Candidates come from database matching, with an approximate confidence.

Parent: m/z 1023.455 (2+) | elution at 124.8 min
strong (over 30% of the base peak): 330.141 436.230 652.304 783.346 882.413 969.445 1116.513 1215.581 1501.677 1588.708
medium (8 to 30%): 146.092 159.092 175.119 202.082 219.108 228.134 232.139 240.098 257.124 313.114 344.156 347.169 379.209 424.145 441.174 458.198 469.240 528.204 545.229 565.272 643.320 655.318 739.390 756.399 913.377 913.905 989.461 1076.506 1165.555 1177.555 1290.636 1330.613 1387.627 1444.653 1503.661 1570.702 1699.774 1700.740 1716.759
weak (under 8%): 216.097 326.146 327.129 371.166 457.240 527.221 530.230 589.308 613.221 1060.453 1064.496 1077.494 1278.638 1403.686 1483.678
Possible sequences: {"SNQQSGGGDVFSVMSEGFGR": "near certain, 99%"}
Chemical formula: C84H128N26O32S
Theoretical neutral mass: 2044.8909 Da
Intensity explained: 73%
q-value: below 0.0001
Observed mass: 2044.895 Da
Order not fixed by the main ion series: S1-N2
Fragment assignments: 175.12 [y_1]; 202.08 [b_2]; 216.10 [internal QS]; 232.14 [y_2]; 257.12 [internal QQ]; 313.11 [b_3-NH3]; 326.15 [internal QQS-H2O]; 330.14 [b_3]; 344.16 [internal QQS]; 371.17 [internal NQQ]; 379.21 [y_3]; 436.23 [y_4]; 441.17 [b_4-NH3]; 458.20 [b_4]; 527.22 [b_5-H2O]; 528.20 [b_5-NH3]; 545.23 [b_5]; 565.27 [y_5]; 652.30 [y_6]; 783.35 [y_7]; 882.41 [y_8]; 913.91 [y_18-H2O 2+]; 969.45 [y_9]; 1116.51 [y_10]; 1215.58 [y_11]; 1330.61 [y_12]; 1387.63 [y_13]; 1444.65 [y_14]; 1501.68 [y_15]; 1570.70 [y_16-H2O]; 1588.71 [y_16]; 1716.76 [y_17]

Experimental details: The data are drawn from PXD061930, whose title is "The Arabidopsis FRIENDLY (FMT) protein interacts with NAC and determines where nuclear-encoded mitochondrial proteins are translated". The sample is from Arabidopsis thaliana. Sample details: material: seedlings; time: 8 days growth, 6 h biotin labelling; medium: liquid medium; extract: streptavidin-purified biotinylated proteins, on-bead trypsin digest. Digest: trypsin. Instrument | Q Exactive Plus.